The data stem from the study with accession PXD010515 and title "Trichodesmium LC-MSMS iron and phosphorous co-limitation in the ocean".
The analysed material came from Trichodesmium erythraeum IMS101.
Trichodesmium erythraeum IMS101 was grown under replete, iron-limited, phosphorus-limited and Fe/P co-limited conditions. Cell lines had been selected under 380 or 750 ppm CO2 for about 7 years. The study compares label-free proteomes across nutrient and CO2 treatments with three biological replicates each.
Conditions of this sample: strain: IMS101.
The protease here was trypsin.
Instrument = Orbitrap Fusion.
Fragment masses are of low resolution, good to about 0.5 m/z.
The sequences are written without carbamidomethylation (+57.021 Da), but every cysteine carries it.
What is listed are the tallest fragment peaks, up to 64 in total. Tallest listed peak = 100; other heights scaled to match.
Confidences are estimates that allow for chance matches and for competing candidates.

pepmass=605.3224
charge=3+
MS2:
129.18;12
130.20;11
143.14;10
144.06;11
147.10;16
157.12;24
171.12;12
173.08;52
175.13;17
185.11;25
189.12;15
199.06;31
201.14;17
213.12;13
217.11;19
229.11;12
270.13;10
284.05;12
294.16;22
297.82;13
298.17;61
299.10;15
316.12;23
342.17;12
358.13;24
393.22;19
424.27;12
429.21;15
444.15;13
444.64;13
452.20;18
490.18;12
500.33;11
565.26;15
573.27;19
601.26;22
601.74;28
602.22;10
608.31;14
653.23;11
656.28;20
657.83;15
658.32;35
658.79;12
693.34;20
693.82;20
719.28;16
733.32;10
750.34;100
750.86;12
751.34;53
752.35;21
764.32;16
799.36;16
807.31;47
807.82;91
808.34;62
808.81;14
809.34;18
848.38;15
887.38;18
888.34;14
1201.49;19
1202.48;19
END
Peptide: DTVLALGGSLHPMEVFK
Probability correct: 99%
Alternative assignments: none
Modified residues: none
Chemical formula: C82H132N20O24S
Theoretical neutral mass: 1812.9444 Da
Mass error: +0.5 ppm
Intensity explained: 32%
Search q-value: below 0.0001
Protein match: oligopeptidase A (Tery_4649, Q10VV5)
Precursor neutral mass: 1812.945 Da
Order taken from the database: D1-T2, G8-L10, M13-E14
Explained peaks: 750.34 is y6 | 658.32 is y12++ | 199.06 is b2-H2O | 601.74 is y11++ | 316.12 is b3 | 294.16 is y2 | 693.34 is y13++ | 217.11 is b2 | 393.22 is y3 | 1201.49 is y11 | 573.27 is y10++ | 887.38 is y7 | 799.36 is y15++ | 147.10 is y1 | 429.21 is b4 | 189.12 is a2 | 500.33 is b5 or y14+++ | 653.23 is y5 | 733.32 is y6-NH3